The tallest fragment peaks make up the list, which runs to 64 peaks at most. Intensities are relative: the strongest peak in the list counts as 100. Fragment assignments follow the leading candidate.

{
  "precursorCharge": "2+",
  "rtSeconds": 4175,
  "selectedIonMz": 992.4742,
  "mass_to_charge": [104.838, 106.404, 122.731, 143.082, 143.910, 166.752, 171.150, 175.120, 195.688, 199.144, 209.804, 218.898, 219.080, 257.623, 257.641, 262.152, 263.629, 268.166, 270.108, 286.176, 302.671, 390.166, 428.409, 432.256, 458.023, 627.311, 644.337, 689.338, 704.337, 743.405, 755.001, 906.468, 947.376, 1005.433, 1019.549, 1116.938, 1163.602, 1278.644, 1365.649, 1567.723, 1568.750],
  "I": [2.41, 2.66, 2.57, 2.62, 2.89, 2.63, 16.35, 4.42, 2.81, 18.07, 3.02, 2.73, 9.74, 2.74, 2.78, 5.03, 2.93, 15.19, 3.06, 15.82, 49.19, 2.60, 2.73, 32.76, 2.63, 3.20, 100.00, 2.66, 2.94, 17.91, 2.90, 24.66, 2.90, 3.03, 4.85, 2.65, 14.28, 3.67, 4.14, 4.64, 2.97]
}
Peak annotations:
* 171.15 = a2
* 175.12 = y1
* 199.14 = b2
* 219.08 = int. SM
* 262.15 = y2
* 268.17 = b3-H2O
* 270.11 = int. PDG
* 286.18 = b3
* 432.26 = y4
* 627.31 = y6-NH3
* 644.34 = y6
* 743.41 = y7
* 906.47 = y8
* 947.38 = b10-H2O
* 1019.55 = y9
* 1163.60 = y11
* 1567.72 = y15
Proposed peptide: VVSMSDSDGSIYVPDGISR (0.99)
Monoisotopic mass: 1982.9255 Da | Precursor error: +4.2 ppm | Cleavages seen: 11 of 18 | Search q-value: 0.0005 | Precursor neutral mass: 1982.934 Da

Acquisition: Methodological study of metaproteomics on mouse faeces, assessing sample preparation (with or without low speed centrifugation to remove debris) and data analysis strategies such as metagenome-derived versus single-organism databases and one- versus two-step searches. Metaproteome results are compared with metagenome taxonomy and function. Proteolysis: trypsin. MS2 spectra: HCD, acquired on Q Exactive HF.